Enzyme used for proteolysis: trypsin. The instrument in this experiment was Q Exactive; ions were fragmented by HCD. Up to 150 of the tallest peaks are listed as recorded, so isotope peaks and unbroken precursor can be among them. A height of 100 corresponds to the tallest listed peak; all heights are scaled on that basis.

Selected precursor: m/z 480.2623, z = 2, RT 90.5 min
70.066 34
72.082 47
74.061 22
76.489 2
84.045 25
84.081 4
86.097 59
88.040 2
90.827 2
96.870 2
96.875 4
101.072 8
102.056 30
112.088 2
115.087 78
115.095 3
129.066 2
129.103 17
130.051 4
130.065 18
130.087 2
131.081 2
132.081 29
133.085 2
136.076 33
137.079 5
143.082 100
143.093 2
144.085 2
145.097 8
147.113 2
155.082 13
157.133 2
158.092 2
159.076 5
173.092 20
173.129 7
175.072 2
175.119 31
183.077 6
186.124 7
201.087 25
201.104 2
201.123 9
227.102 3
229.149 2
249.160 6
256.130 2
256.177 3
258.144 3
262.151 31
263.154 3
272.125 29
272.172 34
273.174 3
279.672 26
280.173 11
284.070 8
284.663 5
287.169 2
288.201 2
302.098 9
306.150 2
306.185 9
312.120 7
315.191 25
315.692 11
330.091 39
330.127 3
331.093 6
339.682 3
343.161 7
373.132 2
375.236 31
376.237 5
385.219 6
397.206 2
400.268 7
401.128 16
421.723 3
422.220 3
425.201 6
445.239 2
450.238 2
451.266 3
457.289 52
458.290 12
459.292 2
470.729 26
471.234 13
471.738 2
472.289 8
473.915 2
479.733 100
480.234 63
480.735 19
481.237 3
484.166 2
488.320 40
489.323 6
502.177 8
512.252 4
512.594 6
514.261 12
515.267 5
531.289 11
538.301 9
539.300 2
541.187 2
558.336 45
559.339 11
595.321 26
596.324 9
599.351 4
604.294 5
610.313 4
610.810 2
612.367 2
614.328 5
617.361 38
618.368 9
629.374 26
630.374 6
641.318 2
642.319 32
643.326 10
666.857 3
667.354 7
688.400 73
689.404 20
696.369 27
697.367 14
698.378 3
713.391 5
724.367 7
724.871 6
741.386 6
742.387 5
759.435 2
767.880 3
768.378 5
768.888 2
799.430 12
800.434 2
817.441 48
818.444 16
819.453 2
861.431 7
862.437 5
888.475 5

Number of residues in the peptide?
9 residues in total.

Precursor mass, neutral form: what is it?
Neutral mass: 958.510 Da; formula: (m/z − 1.00728) × 2.

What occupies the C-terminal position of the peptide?
Arginine (R).

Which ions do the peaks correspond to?
84.045: imm E-H2O; 86.097: imm L/I; 102.056: imm E; 112.088: imm R-NH3; 115.087: a2; 143.082: b2; 144.085: b2 13C; 158.092: y1-NH3; 175.119: y1; 262.151: y2; 263.154: y2 13C; 272.125: b3; 312.120: EAE-H2O internal; 330.127: EAE internal; 343.161: b4; 375.236: y3; 376.237: y3 13C; 488.320: y4; 489.323: y4 13C; 599.351: y5-H2O; 617.361: y5; 618.368: y5 13C; 688.400: y6; 689.404: y6 13C; 799.430: y7-H2O; 800.434: y7-H2O 13C; 817.441: y7; 818.444: y7 13C; 819.453: y7 13C2; 888.475: y8

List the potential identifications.
AAEAELLSR (99%)

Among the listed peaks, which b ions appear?
b2, b3 and b4.

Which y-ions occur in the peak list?
y1, y2, y3, y4, y5, y6, y7 and y8.

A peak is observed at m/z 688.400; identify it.
m/z: 688.400 | Ion: y6 | Description: the last 6 residues (AELLSR), charge 1+

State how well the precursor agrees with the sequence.
By calculation the m/z is 480.2615, which means an error of +1.8 ppm.